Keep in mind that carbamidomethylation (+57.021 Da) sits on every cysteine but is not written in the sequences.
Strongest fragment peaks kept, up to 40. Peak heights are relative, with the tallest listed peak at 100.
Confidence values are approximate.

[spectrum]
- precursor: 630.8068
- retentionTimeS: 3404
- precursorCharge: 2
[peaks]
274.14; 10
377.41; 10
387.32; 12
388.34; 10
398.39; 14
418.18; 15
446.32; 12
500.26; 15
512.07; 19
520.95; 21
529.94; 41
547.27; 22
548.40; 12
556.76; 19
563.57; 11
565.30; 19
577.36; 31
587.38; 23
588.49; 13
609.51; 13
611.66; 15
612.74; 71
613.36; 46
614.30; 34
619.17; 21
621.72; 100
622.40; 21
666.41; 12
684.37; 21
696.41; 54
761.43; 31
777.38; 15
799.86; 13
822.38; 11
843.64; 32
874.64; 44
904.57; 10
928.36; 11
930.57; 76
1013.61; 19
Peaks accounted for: 696.41 is y6 | 843.64 is y7 +F | 930.57 is y8 +S | 529.94 is y9^2 +Q | 418.18 is b4 | 565.30 is b5 +F | 547.27 is b5-18 | 621.72 is precursor-18^2
Suggested sequence: DSQSFLDDTVK[+6.0201]
Conf.: leaning
Precursor neutral mass: 1259.599 Da

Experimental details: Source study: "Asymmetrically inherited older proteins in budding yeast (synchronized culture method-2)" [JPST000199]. Material from Saccharomyces cerevisiae was analysed. Conditions of this sample: run type: fraction series; material: daughter cells; time: one synchronized cell cycle from virgin G1 cells; fraction: 1. The proteins had been digested by trypsin. The mass spectrometer was LTQ Orbitrap. Fragment tolerance: 0.5 m/z.